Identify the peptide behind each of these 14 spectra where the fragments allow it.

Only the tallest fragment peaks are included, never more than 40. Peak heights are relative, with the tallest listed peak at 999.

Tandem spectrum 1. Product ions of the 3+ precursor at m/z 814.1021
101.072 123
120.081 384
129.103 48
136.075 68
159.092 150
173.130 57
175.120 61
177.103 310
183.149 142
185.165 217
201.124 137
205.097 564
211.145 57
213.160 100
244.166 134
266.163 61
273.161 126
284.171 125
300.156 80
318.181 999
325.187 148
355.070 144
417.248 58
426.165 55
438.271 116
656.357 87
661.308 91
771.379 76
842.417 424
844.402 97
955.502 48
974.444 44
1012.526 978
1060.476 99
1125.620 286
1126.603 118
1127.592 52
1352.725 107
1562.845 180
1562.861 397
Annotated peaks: 284.171 -> y2, 656.357 -> y5, 771.379 -> y6, 842.417 -> y7, 955.502 -> y8, 1012.526 -> y9, 1125.620 -> y10, 1352.725 -> y12, 1562.861 -> y14, 205.097 -> b2, 318.181 -> b3, 417.248 -> b4, 129.103 -> y1-H2O, 266.163 -> y2-H2O, 177.103 -> a2, 173.130 -> internal-VT-CO, 183.149 -> internal-PI-CO, 185.165 -> internal-LV-CO, 201.124 -> internal-VT, 211.145 -> internal-PI, 213.160 -> internal-LV, 300.156 -> internal-IAD, 325.187 -> internal-PIN, 438.271 -> internal-PINL, 120.081 -> immonium F
Proposed peptide: GFLVTDGSTPINLLGIADC[Carbamidomethyl]VLHK 0.99

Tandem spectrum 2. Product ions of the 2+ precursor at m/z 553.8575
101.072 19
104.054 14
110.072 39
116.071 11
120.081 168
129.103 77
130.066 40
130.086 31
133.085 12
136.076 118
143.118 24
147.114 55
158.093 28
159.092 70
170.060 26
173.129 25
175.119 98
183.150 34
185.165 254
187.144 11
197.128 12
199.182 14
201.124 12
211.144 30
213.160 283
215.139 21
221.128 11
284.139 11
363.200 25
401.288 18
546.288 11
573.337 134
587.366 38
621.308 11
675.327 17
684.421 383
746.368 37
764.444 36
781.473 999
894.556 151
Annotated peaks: 175.119 -> y1, 401.288 -> y3, 587.366 -> y4, 684.421 -> y5, 781.473 -> y6, 894.556 -> y7, 213.160 -> b2, 158.093 -> y1-NH3, 764.444 -> y6-NH3, 185.165 -> a2, 183.150 -> internal-LP-CO, 211.144 -> internal-LP, 284.139 -> internal-PW, 159.092 -> immonium W
Proposed peptide: VLLPPWLLR 0.99

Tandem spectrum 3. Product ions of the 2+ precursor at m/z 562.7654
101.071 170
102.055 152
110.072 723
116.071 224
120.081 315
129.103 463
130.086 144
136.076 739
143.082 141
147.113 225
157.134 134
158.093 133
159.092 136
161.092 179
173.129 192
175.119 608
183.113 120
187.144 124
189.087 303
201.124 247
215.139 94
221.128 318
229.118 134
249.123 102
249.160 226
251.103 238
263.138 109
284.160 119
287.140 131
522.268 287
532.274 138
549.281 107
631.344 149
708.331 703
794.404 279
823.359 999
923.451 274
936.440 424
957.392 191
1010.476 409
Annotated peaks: 175.119 -> y1, 522.268 -> y4, 708.331 -> y6, 823.359 -> y7, 936.440 -> y8, 189.087 -> b2, 158.093 -> y1-NH3, 284.160 -> b3-H2O, 161.092 -> a2, 102.055 -> immonium E, 120.081 -> immonium F
Proposed peptide: STIDGEAFER 0.99

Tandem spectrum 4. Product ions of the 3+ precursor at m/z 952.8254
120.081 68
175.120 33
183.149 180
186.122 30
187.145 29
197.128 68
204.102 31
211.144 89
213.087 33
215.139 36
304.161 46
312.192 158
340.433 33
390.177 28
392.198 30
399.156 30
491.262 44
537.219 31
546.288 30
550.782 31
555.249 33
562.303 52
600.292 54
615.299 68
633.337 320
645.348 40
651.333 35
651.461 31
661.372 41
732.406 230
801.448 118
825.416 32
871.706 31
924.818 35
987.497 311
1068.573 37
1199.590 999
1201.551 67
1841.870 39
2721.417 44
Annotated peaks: 175.120 -> y1, 304.161 -> y2, 546.288 -> y4, 645.348 -> y5, 801.448 -> y7, 987.497 -> y9, 1199.590 -> y11, 600.292 -> y11^2+, 197.128 -> b2, 491.262 -> b4, 661.372 -> b6, 732.406 -> b7, 183.149 -> internal-PL-CO, 187.145 -> internal-TL-CO, 211.144 -> internal-PL, 213.087 -> internal-DP, 215.139 -> internal-TL, 312.192 -> internal-PLT, 392.198 -> internal-PFF, 562.303 -> internal-PFFVA, 615.299 -> internal-PSTTLD, 633.337 -> internal-PFFVAA, 120.081 -> immonium F
Proposed peptide: VPFFVAAPSTTLDPLTPDGEGVVIEER 0.90

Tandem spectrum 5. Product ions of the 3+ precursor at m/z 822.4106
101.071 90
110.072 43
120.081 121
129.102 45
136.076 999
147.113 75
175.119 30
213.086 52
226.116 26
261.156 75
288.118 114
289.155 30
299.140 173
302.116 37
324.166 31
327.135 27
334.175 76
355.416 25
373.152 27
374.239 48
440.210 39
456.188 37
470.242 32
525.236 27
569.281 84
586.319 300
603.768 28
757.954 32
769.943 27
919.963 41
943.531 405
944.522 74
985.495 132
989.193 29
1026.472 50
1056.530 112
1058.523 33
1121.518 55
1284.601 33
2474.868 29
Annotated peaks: 147.113 -> y1, 261.156 -> y2, 374.239 -> y3, 586.319 -> y5, 943.531 -> y8, 334.175 -> b3, 129.102 -> y1-H2O, 213.086 -> internal-PD, 299.140 -> internal-YY-CO, 324.166 -> internal-VSH, 327.135 -> internal-YY, 110.072 -> immonium H, 120.081 -> immonium F, 136.076 -> immonium Y
Proposed peptide: LGYYMENASAVSHVPFLPDINK 0.90

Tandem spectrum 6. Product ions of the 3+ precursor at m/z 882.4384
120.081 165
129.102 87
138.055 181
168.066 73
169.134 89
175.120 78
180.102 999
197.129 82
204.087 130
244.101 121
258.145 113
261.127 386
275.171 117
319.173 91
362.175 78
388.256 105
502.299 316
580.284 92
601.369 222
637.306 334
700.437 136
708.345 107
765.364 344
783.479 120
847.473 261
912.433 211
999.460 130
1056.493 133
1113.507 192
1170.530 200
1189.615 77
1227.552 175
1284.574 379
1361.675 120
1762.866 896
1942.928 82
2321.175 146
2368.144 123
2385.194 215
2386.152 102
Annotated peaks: 275.171 -> y2, 388.256 -> y3, 502.299 -> y4, 601.369 -> y5, 700.437 -> y6, 2385.194 -> y22, 261.127 -> b2, 362.175 -> b3, 129.102 -> y1-H2O, 258.145 -> y2-NH3, 2368.144 -> y22-NH3, 197.129 -> b2-CH4SO
Proposed peptide: LM[Oxidation]TTAAVSHNQSSQDNIMVVNLQK 0.85

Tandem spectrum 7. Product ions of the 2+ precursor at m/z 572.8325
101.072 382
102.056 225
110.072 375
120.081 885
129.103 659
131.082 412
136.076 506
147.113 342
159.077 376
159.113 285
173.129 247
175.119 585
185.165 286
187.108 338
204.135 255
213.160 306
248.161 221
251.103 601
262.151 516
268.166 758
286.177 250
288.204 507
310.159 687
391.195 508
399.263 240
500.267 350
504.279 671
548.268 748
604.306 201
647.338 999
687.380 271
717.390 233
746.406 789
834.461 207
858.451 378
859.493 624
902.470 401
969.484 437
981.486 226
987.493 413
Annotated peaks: 147.113 -> y1, 204.135 -> y2, 548.268 -> y6, 647.338 -> y7, 746.406 -> y8, 859.493 -> y9, 187.108 -> b2, 286.177 -> b3, 399.263 -> b4, 129.103 -> y1-H2O, 268.166 -> b3-H2O, 159.113 -> a2
Proposed peptide: VSVLVVGTADGK 0.99

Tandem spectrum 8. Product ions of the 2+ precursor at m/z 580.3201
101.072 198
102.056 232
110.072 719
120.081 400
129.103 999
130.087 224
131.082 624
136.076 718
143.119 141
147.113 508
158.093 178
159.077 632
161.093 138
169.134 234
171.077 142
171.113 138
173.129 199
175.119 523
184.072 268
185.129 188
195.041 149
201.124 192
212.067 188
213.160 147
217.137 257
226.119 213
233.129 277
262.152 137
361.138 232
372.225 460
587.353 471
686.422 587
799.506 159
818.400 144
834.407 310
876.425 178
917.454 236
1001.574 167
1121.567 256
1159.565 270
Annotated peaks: 147.113 -> y1, 587.353 -> y5, 686.422 -> y6, 799.506 -> y7, 1001.574 -> y9, 159.077 -> b2, 361.138 -> b4, 129.103 -> y1-H2O, 130.087 -> y1-NH3, 201.124 -> y2-NH3, 131.082 -> a2, 101.072 -> immonium Q
Proposed peptide: SASDIVLQQAK 0.99

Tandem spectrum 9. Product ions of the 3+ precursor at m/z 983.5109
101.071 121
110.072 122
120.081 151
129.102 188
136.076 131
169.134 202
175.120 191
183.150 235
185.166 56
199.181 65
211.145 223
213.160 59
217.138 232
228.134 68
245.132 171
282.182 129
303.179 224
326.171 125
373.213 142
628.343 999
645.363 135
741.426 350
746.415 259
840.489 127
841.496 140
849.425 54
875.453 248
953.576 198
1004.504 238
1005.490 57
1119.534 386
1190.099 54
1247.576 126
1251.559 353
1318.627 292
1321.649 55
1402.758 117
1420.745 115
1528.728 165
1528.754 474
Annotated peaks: 175.120 -> y1, 645.363 -> y6, 746.415 -> y7, 875.453 -> y8, 1004.504 -> y9, 1119.534 -> y10, 1247.576 -> y11, 1318.627 -> y12, 1528.754 -> y14, 245.132 -> b2, 628.343 -> b6, 1420.745 -> b13, 849.425 -> y16-NH3^2+, 1402.758 -> b13-H2O, 217.138 -> a2, 183.150 -> internal-PI-CO, 211.145 -> internal-PI, 228.134 -> internal-LN, 282.182 -> internal-PIA, 101.071 -> immonium Q, 110.072 -> immonium H
Proposed peptide: LMLNVGNILHESVPIAQDEETGNTVVR 0.90

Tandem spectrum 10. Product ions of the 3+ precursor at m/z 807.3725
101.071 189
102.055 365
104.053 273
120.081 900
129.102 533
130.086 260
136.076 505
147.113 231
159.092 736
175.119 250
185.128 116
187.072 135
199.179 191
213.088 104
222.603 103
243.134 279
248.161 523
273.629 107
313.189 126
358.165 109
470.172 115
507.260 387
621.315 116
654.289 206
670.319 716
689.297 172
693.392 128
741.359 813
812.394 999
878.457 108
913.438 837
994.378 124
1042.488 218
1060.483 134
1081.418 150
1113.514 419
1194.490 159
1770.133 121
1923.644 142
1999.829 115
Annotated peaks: 147.113 -> y1, 248.161 -> y2, 507.260 -> y4, 670.319 -> y5, 741.359 -> y6, 812.394 -> y7, 913.438 -> y8, 1042.488 -> y9, 1113.514 -> y10, 187.072 -> b2, 1081.418 -> b10, 1194.490 -> b11, 129.102 -> y1-H2O, 130.086 -> y1-NH3, 102.055 -> a1, 185.128 -> internal-LA, 243.134 -> internal-EL, 104.053 -> immonium M, 136.076 -> immonium Y
Proposed peptide: EGMSTSMLDELLAETAAYC[Carbamidomethyl]VTK 0.99

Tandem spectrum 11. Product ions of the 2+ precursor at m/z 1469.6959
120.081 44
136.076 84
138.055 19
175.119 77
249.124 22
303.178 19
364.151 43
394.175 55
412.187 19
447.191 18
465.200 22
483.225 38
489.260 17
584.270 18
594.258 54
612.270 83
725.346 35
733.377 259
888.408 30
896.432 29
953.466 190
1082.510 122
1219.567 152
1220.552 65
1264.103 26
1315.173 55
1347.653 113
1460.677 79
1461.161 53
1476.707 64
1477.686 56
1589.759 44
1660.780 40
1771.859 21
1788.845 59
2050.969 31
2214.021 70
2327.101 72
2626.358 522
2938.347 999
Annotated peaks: 175.119 -> y1, 303.178 -> y2, 489.260 -> y3, 733.377 -> y5, 896.432 -> y6, 953.466 -> y7, 1082.510 -> y8, 1219.567 -> y9, 1347.653 -> y10, 1476.707 -> y11, 1589.759 -> y12, 2050.969 -> y16, 2214.021 -> y17, 2327.101 -> y18, 1264.103 -> y20^2+, 249.124 -> b2, 412.187 -> b3, 483.225 -> b4, 612.270 -> b5, 725.346 -> b6, 888.408 -> b7, 1771.859 -> y14-NH3, 394.175 -> b3-H2O, 594.258 -> b5-H2O, 584.270 -> a5, 1460.677 -> p-H2O^2+, 1461.161 -> p-NH3^2+, 364.151 -> internal-YAE, 465.200 -> internal-TYAE, 120.081 -> immonium F, 136.076 -> immonium Y
Proposed peptide: FTYAEIYFDQAIEKHEGYPFWQR 0.99

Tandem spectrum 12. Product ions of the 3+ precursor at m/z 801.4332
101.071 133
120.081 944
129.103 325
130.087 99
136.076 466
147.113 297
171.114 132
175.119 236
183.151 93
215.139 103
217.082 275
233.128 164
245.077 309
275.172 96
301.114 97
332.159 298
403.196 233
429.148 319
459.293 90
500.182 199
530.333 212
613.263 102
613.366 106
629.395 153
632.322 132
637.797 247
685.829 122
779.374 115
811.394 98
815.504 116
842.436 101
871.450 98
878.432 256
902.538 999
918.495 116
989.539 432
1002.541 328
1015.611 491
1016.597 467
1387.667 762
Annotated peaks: 147.113 -> y1, 275.172 -> y2, 459.293 -> y4, 530.333 -> y5, 629.395 -> y6, 815.504 -> y8, 902.538 -> y9, 1015.611 -> y10, 245.077 -> b2, 637.797 -> b11^2+, 1387.667 -> b12, 129.103 -> y1-H2O, 130.087 -> y1-NH3, 613.366 -> y12-NH3^2+, 685.829 -> b12-NH3^2+, 878.432 -> b16-H2O^2+, 217.082 -> a2, 171.114 -> internal-VA, 215.139 -> internal-TL, 101.071 -> immonium Q
Proposed peptide: DETTKEQTLNNLLSSVVALAQK 0.90

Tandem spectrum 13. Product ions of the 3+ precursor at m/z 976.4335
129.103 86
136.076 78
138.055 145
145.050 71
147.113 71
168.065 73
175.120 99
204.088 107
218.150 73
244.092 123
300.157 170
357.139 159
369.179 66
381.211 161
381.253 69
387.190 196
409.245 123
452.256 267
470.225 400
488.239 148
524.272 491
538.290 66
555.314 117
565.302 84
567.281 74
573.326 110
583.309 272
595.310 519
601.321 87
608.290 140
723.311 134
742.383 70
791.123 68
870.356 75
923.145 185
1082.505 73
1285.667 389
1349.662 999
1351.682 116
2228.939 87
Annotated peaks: 175.120 -> y1, 2228.939 -> y20, 244.092 -> b2, 136.076 -> immonium Y
Proposed peptide: NENELVGDNADNEAHDAVDVNYWAPR 0.50; YLENGADAAVADEM[Oxidation]EQFWSHLADEAK picked at isotope +1 0.05
Another sequence also explains some of the peaks.

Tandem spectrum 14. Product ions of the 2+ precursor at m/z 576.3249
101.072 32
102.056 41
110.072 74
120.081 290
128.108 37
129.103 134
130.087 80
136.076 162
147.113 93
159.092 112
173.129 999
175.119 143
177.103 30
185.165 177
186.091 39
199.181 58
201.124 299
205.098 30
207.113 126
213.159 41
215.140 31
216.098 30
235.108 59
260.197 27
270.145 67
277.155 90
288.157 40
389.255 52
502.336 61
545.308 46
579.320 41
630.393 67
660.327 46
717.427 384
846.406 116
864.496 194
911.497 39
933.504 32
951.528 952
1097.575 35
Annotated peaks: 175.119 -> y1, 389.255 -> y3, 502.336 -> y4, 630.393 -> y5, 717.427 -> y6, 864.496 -> y7, 951.528 -> y8, 201.124 -> b2, 288.157 -> b3, 270.145 -> b3-H2O, 173.129 -> a2, 207.113 -> internal-SF-CO, 215.140 -> internal-LT, 216.098 -> internal-SQ, 235.108 -> internal-SF, 101.072 -> immonium Q, 120.081 -> immonium F
Proposed peptide: SISFSQLTLR 0.99

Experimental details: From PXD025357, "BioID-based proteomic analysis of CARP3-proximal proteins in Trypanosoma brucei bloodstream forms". The specimen is from Trypanosoma brucei. Enzyme used for proteolysis: trypsin. The data come from Q Exactive. Note that fragments of known charge are reported as if singly charged.